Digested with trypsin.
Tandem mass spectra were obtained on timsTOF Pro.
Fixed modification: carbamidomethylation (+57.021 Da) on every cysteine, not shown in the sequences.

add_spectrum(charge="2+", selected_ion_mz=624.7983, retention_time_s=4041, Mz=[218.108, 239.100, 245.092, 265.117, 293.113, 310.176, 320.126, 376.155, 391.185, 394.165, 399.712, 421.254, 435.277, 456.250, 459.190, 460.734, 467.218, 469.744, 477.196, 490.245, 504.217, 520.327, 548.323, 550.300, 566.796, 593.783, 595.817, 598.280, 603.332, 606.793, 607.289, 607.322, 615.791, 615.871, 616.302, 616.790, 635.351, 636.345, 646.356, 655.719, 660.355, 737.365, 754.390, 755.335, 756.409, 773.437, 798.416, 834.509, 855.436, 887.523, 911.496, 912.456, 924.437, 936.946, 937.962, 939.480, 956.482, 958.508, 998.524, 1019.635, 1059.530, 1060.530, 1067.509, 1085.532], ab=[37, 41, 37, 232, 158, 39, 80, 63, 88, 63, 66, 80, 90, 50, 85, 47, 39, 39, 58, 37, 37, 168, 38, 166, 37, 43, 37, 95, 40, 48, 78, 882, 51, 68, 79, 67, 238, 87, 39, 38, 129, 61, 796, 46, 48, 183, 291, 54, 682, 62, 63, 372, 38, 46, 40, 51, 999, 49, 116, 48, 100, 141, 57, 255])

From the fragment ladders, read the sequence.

The precursor ion at m/z 624.7983 carries charge 2+, so its neutral mass is 1247.582 Da.

From a start of water plus a proton (19.018), the y ions read from the C-terminal end:
y 435.277: +416.259 = residues left unassigned
y 550.300: +115.023 = D
y 607.322: +57.022 = G
y 754.390: +147.068 = F
y 855.436: +101.046 = T
y 956.482: +101.046 = T
y 1085.532: +129.050 = E
From the last y ion to the whole peptide (MH+): 163.06 = Y

b series read N-terminus first; origin at a proton (1.007):
b2 293.113: +292.106 = tentatively E + Y, order unknown
b3 394.165: +101.052 = T

The steps fix YETTFGD<gap 416.259>, where a mass stands for residues that they leave open.

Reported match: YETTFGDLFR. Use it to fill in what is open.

Gap 416.259 -> LFR (416.254)
Its calculated mass is 1247.582 Da, and the precursor gives 1247.582.

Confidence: 0.99
Annotated peaks:
  435.277 y3 +LFR
  550.300 y4 +D
  607.322 y5 +G
  754.390 y6 +F
  855.436 y7 +T
  956.482 y8 +T
  1085.532 y9 +E
  293.113 b2 +YE
  394.165 b3 +T
  737.365 y6-NH3
  469.744 y8-H2O^2
  1067.509 y9-H2O
  376.155 b3-H2O
  477.196 b4-H2O
  265.117 a2
  615.791 precursor-H2O^2
  320.126 internal FGD